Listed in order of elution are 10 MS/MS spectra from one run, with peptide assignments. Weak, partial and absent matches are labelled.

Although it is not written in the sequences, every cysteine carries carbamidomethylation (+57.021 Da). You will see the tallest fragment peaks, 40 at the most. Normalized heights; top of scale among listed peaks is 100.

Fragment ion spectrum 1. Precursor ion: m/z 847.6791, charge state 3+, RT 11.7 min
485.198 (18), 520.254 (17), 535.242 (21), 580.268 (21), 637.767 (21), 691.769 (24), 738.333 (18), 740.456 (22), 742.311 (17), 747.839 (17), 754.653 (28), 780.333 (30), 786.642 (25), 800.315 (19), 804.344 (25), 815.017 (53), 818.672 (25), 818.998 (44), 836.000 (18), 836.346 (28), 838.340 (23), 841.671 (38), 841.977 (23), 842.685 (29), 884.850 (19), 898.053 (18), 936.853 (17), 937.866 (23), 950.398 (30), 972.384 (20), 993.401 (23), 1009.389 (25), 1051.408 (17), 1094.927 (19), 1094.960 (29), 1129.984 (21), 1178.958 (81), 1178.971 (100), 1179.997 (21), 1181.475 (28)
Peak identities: y14++ at 800.315 | y17++ +SAD at 936.853 | y18++ +A at 972.384 | y20++ +SA at 1051.408 | y21++ +S at 1094.927 | y23++ +PA at 1178.971 | y24+++ +P at 818.672 | y23-H3PO4++ at 1129.984 | b7-H2O at 580.268 | b9-H2O at 738.333 | p-H3PO4+++ at 815.017 | p-H2O+++ at 841.671
Possible sequences:
1. SPPASSAASADQHSQSGSSS[Phospho]DNTER	unlikely, 30%
2. SPPASSAASADQHSQSGSS[Phospho]SDNTER	unlikely, 20%
3. SPPASSAASADQHSQSGS[Phospho]SSDNTER	unlikely, 15%
4. SPPASSAASADQHSQS[Phospho]GSSSDNTER	unlikely, 10%

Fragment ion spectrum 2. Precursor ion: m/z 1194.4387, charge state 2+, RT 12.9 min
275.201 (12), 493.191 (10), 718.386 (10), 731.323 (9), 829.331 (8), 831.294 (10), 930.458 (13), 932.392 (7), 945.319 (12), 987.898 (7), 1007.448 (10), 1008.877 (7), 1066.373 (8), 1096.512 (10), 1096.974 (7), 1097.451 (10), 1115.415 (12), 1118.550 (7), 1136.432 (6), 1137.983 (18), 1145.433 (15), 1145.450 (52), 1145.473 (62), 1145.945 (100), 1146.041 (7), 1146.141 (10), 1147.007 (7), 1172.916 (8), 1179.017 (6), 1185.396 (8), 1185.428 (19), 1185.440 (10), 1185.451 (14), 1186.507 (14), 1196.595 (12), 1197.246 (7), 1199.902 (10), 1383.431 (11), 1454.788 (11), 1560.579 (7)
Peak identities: y6 at 718.386 | b12 at 1383.431 | b8-H3PO4 at 731.323 | p-H3PO4++ at 1145.450 | p-H2O++ at 1185.428 | p-H3PO4++ M+1 at 1145.945
Possible sequences:
1. T[Phospho]GVTSTSDS[Phospho]EEEGDDQEGEKK	unlikely, 25%
2. TGVTS[Phospho]TSDS[Phospho]EEEGDDQEGEKK	unlikely, 10%
3. TGVTSTS[Phospho]DS[Phospho]EEEGDDQEGEKK	unlikely, 10%
4. TGVT[Phospho]STSDS[Phospho]EEEGDDQEGEKK	unlikely, 5%

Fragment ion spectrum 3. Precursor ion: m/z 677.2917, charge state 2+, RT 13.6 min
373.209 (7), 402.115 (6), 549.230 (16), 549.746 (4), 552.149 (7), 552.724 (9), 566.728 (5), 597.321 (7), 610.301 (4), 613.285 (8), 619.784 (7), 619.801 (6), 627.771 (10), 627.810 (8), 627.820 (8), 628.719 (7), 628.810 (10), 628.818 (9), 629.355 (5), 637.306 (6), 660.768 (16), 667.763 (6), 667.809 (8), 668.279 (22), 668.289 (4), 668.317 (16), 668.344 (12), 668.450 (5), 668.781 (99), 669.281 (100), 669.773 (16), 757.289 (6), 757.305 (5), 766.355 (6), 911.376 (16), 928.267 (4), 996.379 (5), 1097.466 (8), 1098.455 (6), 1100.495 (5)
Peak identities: y5 at 597.321 | y6 +A at 668.344 | y7 +Y[Phospho] at 911.376 | y8 +W at 1097.466 | y8++ at 549.230 | b7-NH3 at 996.379 | b8-H2O++ at 566.728 | p-H2O++ at 668.289 | p-NH3++ at 668.781 | p-NH3++ M+1 at 669.281
Possible sequences:
1. QQWY[Phospho]AQQHGK	probable, 90%
Precursor mass error: +1.9 ppm
Source protein: Protein salvador homolog 1 (SAV1, Q9H4B6)
Organism: Homo sapiens

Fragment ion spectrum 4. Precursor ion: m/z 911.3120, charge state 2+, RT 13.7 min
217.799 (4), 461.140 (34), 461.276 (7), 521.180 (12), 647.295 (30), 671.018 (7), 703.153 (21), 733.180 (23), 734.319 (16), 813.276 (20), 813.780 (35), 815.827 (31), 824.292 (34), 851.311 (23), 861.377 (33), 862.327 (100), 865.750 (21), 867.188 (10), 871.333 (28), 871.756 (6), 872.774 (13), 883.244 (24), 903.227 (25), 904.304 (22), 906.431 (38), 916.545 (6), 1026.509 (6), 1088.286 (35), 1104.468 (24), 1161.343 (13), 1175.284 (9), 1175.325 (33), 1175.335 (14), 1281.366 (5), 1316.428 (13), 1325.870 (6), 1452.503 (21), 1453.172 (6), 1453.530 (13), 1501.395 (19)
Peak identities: y5 at 647.295 | y6 +S at 734.319 | b4 at 461.140 | b8 at 1088.286 | b9 +S at 1175.325 | p-H3PO4++ at 862.327
Possible sequences:
1. GDQCCY[Phospho]SHSPPT[Phospho]PR	possible, 55%

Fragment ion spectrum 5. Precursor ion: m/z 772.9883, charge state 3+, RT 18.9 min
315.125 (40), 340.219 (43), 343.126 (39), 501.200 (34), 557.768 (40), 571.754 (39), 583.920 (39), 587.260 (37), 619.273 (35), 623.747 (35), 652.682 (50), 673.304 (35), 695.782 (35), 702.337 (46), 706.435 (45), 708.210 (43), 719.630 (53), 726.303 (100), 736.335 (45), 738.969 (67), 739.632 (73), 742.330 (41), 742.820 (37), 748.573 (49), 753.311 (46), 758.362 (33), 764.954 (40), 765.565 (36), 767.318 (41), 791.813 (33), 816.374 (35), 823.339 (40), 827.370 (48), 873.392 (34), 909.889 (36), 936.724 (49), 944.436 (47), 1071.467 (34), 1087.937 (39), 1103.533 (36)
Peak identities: y6 at 736.335 | y19++ at 1087.937 | b4 at 315.125 | b6 +GE at 501.200 | b15-H3PO4++ at 742.330 | p-NH3+++ at 767.318
Possible sequences:
1. AAGDGEATTPEERES[Phospho]PTVS[Phospho]PR	unlikely, 35%
2. AAGDGEATT[Phospho]PEERESPTVS[Phospho]PR	unlikely, 10%
3. AAGDGEAT[Phospho]TPEERESPTVS[Phospho]PR	unlikely, 5%

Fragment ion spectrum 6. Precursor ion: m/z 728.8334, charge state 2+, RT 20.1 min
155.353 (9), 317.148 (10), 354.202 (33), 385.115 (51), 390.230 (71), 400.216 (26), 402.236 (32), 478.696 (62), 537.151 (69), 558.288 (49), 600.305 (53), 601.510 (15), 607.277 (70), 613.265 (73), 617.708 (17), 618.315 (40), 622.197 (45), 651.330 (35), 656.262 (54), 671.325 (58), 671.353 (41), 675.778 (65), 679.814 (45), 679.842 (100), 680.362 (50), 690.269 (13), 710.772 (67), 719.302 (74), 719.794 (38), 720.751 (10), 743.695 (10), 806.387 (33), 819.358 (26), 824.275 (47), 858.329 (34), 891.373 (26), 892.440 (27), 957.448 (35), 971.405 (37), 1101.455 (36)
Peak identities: y4 at 402.236 | y6 +SS[Phospho] at 656.262 | y8 +DS at 858.329 | y9 +L at 971.405 | y11++ +IE at 607.277 | y12++ +K at 671.325 | y6-H3PO4 at 558.288 | b9-H3PO4 at 957.448 | p-H3PO4++ at 679.842
Possible sequences:
1. DKIELDSSS[Phospho]PASK	likely, 70%
2. DKIELDSS[Phospho]SPASK	unlikely, 15%
3. DKIELDS[Phospho]SSPASK	unlikely, 5%
Source protein: Cyclin-dependent kinase 2-interacting protein (CINP, Q9BW66)
Organism: Homo sapiens

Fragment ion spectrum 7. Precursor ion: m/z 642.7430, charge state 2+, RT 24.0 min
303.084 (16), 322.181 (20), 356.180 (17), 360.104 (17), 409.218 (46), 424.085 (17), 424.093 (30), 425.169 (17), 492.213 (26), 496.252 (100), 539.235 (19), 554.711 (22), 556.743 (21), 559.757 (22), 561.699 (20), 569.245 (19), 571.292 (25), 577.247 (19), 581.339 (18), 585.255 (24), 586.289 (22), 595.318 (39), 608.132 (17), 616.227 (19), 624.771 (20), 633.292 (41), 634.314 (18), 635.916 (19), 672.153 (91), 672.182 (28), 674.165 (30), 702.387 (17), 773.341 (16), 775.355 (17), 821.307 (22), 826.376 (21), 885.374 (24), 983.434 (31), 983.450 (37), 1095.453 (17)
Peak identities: y3 +SFR at 409.218 | y4 +S at 496.252 | y5 +V at 595.318 | b5-H2O at 672.153
Possible sequences:
1. ES[Phospho]YDDVSSFR	likely, 70%
2. ESY[Phospho]DDVSSFR	unlikely, 20%
Source protein: Probable rRNA-processing protein EBP2 (EBNA1BP2, Q99848)
Organism: Homo sapiens

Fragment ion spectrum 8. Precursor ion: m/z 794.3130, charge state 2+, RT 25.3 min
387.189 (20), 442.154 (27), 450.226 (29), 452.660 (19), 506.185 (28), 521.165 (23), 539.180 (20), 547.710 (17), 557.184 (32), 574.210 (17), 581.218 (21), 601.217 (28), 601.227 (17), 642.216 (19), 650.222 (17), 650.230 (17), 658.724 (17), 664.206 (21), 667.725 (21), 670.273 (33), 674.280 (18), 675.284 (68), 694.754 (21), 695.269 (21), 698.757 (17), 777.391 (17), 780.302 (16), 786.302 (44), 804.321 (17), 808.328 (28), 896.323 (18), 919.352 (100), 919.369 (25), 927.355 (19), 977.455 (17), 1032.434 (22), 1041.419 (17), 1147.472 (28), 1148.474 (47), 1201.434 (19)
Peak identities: y4 at 450.226 | y6 +SY[Phospho] at 780.302 | y7 +F at 927.355 | y8 +N at 1041.419 | y9 +C at 1201.434 | y9++ at 601.217 | y10++ +D at 658.724 | b4 at 387.189 | b7 +CNF at 808.328 | y10-NH3++ at 650.222
Possible sequences:
1. SLADCNFSY[Phospho]TSSR	probable, 95%
Precursor mass error: +2.6 ppm
Source protein: Rapamycin-insensitive companion of mTOR (RICTOR, Q6R327)
Organism: Homo sapiens

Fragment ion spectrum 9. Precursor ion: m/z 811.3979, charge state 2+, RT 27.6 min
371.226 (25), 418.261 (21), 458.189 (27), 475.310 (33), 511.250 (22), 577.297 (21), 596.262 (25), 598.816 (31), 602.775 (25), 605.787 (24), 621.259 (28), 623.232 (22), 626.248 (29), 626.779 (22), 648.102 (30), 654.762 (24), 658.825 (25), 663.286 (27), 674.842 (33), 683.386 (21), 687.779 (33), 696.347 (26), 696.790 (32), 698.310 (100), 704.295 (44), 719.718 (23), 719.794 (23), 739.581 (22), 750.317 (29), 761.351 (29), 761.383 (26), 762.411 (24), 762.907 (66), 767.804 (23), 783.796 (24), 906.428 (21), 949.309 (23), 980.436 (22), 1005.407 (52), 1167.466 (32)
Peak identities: y4 at 418.261 | y13++ at 698.310 | b4 at 371.226 | y11-H3PO4++ at 577.297 | p-H3PO4++ at 762.411
Possible sequences:
1. LLSGPSQES[Phospho]PQTLGK	possible, 55%

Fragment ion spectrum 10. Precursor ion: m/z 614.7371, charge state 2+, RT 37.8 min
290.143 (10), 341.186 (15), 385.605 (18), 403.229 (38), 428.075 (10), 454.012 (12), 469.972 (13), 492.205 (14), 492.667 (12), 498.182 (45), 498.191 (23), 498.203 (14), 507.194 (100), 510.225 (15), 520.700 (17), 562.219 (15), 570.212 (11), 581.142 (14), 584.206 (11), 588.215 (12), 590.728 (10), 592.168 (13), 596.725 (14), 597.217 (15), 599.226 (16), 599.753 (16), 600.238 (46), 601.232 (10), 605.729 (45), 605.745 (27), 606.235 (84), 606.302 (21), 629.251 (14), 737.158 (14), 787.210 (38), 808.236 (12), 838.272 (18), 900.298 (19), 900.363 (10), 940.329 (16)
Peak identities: y5 at 787.210 | y6 +L at 900.298 | y7++ +L at 507.194 | y7-H2O++ at 498.182 | p-H2O++ at 605.729
Possible sequences:
1. GTGLLS[Phospho]SDY[Phospho]R	possible, 40%
2. GTGLLSS[Phospho]DY[Phospho]R	unlikely, 30%
3. GTGLLS[Phospho]S[Phospho]DYR	unlikely, 20%
Source protein: Zinc finger CCCH-type antiviral protein 1 (ZC3HAV1, Q7Z2W4)
Organism: Homo sapiens

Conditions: Sample: Homo sapiens. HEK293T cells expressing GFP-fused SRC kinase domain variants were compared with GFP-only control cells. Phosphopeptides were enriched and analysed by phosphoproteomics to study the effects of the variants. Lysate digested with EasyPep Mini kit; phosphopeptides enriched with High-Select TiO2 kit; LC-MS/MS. The sample: strain: HEK293T; material: cell lysate; extract: TiO2 phosphopeptide enrichment. The digestion used trypsin.